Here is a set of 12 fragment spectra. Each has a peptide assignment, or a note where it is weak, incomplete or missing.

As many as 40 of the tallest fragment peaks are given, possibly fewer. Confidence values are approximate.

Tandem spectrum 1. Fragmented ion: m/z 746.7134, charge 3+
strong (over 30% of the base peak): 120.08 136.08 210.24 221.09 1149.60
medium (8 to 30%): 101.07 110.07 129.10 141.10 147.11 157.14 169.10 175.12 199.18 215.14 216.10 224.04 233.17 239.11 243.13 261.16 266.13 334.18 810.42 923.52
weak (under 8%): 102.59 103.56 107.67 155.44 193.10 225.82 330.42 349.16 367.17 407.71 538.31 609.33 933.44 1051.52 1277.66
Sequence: no peptide assigned

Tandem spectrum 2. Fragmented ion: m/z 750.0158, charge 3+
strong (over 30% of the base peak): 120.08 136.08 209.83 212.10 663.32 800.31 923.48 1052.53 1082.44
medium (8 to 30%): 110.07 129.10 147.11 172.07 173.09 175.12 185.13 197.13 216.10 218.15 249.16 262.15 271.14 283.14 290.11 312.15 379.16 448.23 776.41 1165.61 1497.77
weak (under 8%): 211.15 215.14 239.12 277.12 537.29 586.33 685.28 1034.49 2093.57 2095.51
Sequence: none found

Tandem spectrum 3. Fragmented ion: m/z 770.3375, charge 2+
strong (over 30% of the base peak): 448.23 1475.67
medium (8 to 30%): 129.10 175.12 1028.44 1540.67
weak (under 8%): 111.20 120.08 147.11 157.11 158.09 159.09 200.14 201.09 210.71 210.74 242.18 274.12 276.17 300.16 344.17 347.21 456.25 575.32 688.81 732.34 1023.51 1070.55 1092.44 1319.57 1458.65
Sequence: RGLEEM[+15.9949]C[+71.0371]ADSWR
Confidence in the match: 0.90
Labelled peaks: 157.11 -> y1-H2O, 158.09 -> y1-NH3, 159.09 -> imm. W, 175.12 -> y1, 300.16 -> GLE internal, 344.17 -> y2-NH3, 448.23 -> y3, 456.25 -> b4, 732.34 -> b6, 1028.44 -> b9-CH4SO, 1092.44 -> b9, 1319.57 -> y11-CH4SO

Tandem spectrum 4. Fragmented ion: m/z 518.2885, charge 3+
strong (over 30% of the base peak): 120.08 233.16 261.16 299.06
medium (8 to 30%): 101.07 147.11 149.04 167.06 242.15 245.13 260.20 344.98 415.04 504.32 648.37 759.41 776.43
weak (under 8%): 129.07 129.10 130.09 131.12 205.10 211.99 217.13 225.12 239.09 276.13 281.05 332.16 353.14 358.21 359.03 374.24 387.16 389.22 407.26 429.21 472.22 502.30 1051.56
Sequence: unassigned

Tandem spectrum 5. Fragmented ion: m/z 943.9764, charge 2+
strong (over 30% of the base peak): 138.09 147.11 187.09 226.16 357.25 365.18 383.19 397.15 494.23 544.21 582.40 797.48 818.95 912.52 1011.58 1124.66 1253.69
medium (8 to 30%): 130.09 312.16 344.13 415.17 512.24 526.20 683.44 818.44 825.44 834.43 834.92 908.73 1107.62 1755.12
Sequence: not identified

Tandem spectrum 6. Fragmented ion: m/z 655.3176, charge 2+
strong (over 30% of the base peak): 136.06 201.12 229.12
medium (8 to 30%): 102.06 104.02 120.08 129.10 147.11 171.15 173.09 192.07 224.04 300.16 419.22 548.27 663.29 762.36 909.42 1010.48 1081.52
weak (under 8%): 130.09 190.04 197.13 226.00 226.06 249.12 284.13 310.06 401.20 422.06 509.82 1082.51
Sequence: none found

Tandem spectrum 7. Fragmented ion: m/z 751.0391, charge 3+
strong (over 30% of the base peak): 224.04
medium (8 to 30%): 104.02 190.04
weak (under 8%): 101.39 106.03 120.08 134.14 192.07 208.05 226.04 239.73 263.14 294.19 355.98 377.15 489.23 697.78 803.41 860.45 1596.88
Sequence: unassigned

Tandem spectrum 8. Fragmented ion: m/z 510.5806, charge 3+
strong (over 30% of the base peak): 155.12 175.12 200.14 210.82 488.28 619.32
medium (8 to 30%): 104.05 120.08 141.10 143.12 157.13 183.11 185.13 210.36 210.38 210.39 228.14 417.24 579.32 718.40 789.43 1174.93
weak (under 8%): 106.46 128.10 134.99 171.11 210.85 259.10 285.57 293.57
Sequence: no peptide assigned

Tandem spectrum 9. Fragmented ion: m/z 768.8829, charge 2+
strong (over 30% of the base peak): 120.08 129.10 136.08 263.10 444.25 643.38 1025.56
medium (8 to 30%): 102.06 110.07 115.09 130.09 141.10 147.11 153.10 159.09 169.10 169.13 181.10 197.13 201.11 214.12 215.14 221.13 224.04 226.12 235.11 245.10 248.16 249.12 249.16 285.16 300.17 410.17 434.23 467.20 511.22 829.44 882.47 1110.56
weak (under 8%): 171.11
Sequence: unassigned

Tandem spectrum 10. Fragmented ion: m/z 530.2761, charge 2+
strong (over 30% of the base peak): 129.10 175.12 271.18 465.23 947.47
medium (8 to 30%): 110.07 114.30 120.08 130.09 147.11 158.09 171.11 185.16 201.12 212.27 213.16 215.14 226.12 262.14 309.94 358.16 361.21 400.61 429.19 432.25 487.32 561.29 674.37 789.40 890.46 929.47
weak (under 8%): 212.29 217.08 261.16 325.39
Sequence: none found

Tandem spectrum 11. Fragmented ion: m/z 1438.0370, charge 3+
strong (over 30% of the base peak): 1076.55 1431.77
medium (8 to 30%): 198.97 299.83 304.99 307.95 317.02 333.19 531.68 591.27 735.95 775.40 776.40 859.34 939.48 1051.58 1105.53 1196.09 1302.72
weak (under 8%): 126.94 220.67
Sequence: TTDVTGIIHLPEGVEMVMPGDNTEMNVELISTIAIEEGTR
Confidence in the match: 0.60
Labelled peaks: 333.19 -> y3, 591.27 -> y5, 775.40 -> y7, 1051.58 -> b10, 1076.55 -> y10, 1196.09 -> b23-NH3++, 1302.72 -> y12, 1431.77 -> y13

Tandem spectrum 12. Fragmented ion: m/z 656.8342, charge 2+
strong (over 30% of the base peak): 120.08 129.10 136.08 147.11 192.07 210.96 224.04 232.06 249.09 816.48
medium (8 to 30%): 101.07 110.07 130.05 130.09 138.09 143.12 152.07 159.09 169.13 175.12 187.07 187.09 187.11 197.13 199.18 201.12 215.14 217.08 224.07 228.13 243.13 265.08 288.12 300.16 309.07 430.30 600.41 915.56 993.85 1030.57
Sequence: not identified

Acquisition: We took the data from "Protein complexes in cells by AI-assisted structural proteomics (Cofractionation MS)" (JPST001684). The sample is from Bacillus subtilis subsp. subtilis str. 168. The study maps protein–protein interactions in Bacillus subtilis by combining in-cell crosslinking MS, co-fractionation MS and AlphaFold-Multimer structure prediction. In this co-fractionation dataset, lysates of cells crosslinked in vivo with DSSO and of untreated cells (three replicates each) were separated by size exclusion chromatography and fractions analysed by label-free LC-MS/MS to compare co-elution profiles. Protease used: trypsin. Acquisition was done on Q Exactive.